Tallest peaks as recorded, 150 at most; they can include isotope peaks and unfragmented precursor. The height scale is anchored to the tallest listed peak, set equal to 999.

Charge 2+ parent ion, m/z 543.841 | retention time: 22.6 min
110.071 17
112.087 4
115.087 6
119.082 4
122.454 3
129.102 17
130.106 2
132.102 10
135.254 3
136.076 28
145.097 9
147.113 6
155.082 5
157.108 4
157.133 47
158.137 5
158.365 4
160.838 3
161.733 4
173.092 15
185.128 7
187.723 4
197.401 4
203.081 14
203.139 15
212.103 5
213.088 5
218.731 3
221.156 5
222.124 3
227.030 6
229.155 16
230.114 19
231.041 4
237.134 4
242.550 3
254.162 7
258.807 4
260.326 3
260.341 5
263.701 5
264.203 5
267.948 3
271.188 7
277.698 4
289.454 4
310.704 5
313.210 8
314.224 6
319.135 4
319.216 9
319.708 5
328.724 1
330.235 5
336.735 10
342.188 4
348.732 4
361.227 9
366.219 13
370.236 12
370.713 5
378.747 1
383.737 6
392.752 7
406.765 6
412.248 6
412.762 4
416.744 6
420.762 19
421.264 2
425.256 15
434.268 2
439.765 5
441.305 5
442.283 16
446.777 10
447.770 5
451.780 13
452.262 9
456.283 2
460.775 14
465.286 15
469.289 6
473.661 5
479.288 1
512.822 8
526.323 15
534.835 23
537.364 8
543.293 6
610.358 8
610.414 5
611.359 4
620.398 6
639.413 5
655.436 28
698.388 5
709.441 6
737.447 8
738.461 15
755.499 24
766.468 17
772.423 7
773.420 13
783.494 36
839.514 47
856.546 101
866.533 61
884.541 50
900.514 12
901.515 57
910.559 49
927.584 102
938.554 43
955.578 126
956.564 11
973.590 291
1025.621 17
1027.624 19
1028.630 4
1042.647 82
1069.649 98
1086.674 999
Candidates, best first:
1. RRKITQTAL (99%)
Calculated monoisotopic mass: 1085.6669 Da
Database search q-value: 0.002
Order not fixed by the main ion series: none
Peak identities: Imm-R-NH3 112.087, y1 132.102, y2-H2O 185.128, y2 203.139, b4²⁺ 277.698, b2 313.210, b5-H2O²⁺ 319.216, b5-NH3²⁺ 319.708, b6-NH3²⁺ 383.737, b3 441.305, b8-H2O²⁺ 469.289, precursor-H2O²⁺ 534.835, b4-NH3 537.364, b5 655.436, a6 755.499, b6-NH3 766.468, b6 783.494, a7 856.546, b7-H2O 866.533, b7 884.541, a8 927.584, b8-NH3 938.554, b8 955.578, precursor 1086.674

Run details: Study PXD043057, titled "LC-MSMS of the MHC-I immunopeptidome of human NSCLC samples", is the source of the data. The analysed material came from Homo sapiens. The sample: material: lung tumor tissue; clinical group: non-small cell lung carcinoma; extract: MHC class I immunoprecipitation (W6/32), eluted peptides. Peptides analyzed as is, no protease digest. The mass spectrometer was orbitrap.